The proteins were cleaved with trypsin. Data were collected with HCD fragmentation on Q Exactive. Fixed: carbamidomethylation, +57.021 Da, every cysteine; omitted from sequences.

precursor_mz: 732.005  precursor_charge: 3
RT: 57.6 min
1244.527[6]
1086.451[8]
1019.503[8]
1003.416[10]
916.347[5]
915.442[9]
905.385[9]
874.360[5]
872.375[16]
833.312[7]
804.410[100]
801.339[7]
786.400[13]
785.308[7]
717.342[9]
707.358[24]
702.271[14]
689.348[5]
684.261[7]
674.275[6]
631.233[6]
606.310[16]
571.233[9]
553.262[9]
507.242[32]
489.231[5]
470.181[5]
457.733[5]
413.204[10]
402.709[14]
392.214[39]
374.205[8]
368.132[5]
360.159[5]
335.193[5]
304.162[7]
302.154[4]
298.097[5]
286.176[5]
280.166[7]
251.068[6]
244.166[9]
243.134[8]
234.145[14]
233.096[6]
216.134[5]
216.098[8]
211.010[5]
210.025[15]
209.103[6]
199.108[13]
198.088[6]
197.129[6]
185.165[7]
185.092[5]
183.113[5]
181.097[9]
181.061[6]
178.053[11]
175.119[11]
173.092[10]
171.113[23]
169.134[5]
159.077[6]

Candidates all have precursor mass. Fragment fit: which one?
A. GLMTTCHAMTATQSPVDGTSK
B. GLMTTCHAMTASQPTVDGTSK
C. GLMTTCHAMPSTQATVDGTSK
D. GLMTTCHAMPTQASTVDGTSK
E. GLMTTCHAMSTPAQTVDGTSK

GLMTTCHAMTASQPTVDGTSK, choice B.

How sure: 0.99
Annotation: 804.410 [y8]; 392.214 [y4]; 507.242 [y5]; 707.358 [y7]; 171.113 [b2]; 872.375 [b8]; 606.310 [y6]; 402.709 [y8++]; 234.145 [y2]; 786.400 [y8-H2O]; 199.108 [PT internal]; 413.204 [PTVD internal]; 1003.416 [b9]; 173.092 [TA internal]; 915.442 [y9-NH3]; 181.097 [PT-H2O internal]; 216.098 [SQ internal]; 374.205 [y4-H2O]; 1086.451 [b10-H2O]; 1019.503 [y10]; 801.339 [b7]; 233.096 [MT internal]; 159.077 [AS internal]; 209.103 [HA internal]; 198.088 [SQ-H2O internal]; 1244.527 [b12-H2O]; 298.097 [CH internal]; 335.193 [y3]; 689.348 [y7-H2O]; 489.231 [y5-H2O]; 216.134 [y2-H2O]; 457.733 [y9-H2O++]; 470.181 [TCHA internal]; 302.154 [b3]